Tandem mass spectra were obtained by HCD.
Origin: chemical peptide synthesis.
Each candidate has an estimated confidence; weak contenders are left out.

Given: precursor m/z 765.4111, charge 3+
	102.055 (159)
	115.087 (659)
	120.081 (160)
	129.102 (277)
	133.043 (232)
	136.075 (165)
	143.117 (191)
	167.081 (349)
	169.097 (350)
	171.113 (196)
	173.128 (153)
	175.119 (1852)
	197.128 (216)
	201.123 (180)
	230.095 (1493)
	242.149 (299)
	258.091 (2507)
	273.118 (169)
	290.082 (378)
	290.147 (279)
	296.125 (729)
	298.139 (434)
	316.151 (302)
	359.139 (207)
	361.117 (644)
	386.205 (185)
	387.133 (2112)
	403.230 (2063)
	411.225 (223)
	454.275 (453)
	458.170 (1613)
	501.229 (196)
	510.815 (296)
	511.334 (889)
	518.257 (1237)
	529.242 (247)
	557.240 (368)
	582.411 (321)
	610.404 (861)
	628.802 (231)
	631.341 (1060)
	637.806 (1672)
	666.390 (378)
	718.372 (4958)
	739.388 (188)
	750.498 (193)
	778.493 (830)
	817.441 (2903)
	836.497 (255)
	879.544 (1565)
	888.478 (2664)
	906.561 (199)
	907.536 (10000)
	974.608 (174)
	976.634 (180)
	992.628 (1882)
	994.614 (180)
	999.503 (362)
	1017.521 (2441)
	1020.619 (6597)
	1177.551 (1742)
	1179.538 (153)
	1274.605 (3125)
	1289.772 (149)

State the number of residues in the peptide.
The peptide is 21 residues long.

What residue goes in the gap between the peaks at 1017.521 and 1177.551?
Spacing 160.030 -> cysteine (C) with carbamidomethylation, residue mass 160.031.

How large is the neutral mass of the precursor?
2293.211 Da. Working: subtract the proton mass 1.00728 from the m/z, then multiply by 3.

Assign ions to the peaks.
102.06	imm(E)
133.04	imm(C(cam))
143.12	int. GL-CO
169.10	int. PA
171.11	int. GL
173.13	int. SI-CO
175.12	y1
197.13	int. VP
201.12	int. SI
230.10	int. PC(cam)-CO
242.15	b3
258.09	int. PC(cam)
273.12	y2-NH3
290.08	int. C(cam)E
290.15	y2
298.14	int. PAE
316.15	int. SID
361.12	int. C(cam)EA
386.21	y3-NH3
387.13	int. PC(cam)E
403.23	y3
411.23	int. PAEL
454.28	b9++
458.17	int. PC(cam)EA
501.23	y4-NH3
510.82	b10++
511.33	b5
518.26	y4
557.24	int. PC(cam)EAV
582.41	a6
610.40	b6
628.80	y11-H2O++
631.34	y5
637.81	y11++
718.37	y6
739.39	b14++
750.50	a8
778.49	b8
817.44	y7
879.54	a9
888.48	y8
907.54	b9
992.63	a10
999.50	y9-H2O
1017.52	y9
1020.62	b10
1177.55	y10
1274.61	y11

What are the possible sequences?
AGLLRVPAELPC(cam)EAVSIDLDR (0.99)